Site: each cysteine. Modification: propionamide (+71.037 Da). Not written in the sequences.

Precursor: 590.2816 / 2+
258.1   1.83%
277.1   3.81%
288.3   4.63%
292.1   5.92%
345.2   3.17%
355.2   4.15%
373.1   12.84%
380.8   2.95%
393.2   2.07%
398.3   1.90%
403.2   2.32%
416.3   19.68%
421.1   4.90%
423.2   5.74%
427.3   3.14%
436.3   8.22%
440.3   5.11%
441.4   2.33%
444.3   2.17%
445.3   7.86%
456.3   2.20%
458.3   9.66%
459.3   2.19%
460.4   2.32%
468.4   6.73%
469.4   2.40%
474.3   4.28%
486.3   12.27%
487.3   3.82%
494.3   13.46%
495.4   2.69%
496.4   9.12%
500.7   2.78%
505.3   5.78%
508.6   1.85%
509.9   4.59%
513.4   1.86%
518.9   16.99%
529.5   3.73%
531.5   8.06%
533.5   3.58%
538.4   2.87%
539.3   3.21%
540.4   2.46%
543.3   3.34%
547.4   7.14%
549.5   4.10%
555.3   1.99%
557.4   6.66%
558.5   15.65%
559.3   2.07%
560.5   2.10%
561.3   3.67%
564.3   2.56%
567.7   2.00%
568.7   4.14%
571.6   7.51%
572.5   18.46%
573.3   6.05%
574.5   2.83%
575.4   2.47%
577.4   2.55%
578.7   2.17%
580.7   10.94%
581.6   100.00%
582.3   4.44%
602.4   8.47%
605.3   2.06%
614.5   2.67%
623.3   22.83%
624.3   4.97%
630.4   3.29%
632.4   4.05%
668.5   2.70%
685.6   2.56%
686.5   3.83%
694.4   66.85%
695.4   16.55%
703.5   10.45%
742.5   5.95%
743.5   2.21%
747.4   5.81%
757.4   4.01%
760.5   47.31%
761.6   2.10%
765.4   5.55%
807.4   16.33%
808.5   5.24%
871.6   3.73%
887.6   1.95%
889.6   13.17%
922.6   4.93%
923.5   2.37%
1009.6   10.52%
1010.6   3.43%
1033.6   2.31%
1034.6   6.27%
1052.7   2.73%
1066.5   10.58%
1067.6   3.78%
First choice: IGSDIAEAM[Oxidation]EK (99%)
Elemental formula: C48H82N12O20S | Theoretical neutral mass: 1178.5489 Da | Precursor mass error: -0.2 ppm | Explained intensity: 50% | Bond coverage: 9 of 10 | Observed mass: 1178.549 Da | Order not fixed by the main ion series: M9-E10
Explained peaks: 345.2 -> a4; 355.2 -> b4-H2O; 373.1 -> b4; 423.2 -> y3; 458.3 -> a5; 468.4 -> b5-H2O; 469.4 -> b5-H2O iso1; 486.3 -> b5; 487.3 -> b5 iso1; 494.3 -> y4; 495.4 -> y4 iso1; 496.4 -> y9-H2O^2; 539.3 -> b6-H2O; 557.4 -> b6; 581.6 -> parent-H2O^2; 605.3 -> y5-H2O; 623.3 -> y5; 624.3 -> y5 iso1; 686.5 -> b7; 694.4 -> y6; 695.4 -> y6 iso1; 757.4 -> b8; 807.4 -> y7; 808.5 -> y7 iso1; 922.6 -> y8; 923.5 -> y8 iso1; 1009.6 -> y9; 1010.6 -> y9 iso1; 1033.6 -> b10; 1066.5 -> y10; 1067.6 -> y10 iso1

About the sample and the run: Digestion protease: trypsin. Mass spectrometer: LTQ Orbitrap Velos. Fragmentation method: CID. Fragment masses are of low resolution, good to about 0.5 m/z.